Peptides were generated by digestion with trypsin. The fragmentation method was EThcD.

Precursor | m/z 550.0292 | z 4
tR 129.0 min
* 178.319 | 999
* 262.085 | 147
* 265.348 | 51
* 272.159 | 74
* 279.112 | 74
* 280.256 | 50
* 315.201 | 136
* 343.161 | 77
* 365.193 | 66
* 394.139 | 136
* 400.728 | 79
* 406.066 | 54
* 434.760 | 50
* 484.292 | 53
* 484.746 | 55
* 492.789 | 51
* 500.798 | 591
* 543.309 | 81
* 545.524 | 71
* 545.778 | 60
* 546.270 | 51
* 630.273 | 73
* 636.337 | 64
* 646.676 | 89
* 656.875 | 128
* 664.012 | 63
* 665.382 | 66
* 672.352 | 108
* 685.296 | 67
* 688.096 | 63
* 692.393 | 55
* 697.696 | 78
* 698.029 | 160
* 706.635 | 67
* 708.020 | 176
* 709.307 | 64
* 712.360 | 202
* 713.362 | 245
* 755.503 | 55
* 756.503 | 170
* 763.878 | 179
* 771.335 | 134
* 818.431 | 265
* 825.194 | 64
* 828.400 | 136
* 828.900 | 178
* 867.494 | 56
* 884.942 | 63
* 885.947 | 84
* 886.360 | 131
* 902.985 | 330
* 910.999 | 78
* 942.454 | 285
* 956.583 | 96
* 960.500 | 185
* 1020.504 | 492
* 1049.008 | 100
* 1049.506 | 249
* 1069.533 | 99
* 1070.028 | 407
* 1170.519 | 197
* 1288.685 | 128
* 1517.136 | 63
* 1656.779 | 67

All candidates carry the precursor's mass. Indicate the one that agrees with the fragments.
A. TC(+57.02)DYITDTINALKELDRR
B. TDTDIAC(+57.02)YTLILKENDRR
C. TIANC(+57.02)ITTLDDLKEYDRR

TC(+57.02)DYITDTINALKELDRR (A). A count of matched b, y, c and z ions gives 21 for A, 5 for B and 5 for C.

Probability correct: 99%
Peak annotations:
- y8++, 500.80
- y15++, 911.00
- z2, 315.20
- z4, 543.31
- z4++, 272.16
- z5, 672.35
- z6++, 400.73
- z8++, 492.79
- z11++, 656.88
- z15++, 902.99
- z16++, 960.50
- b2, 262.09
- c2, 279.11
- c3, 394.14
- c6, 771.34
- c7, 886.36
- c13++, 763.88
- c14++, 828.40
- c15++, 884.94
- c16++, 942.45
- c17++, 1020.50
- prec-H2O++++, 545.52
- prec-H2O++++ 13C, 545.78
- c14++ 13C, 828.90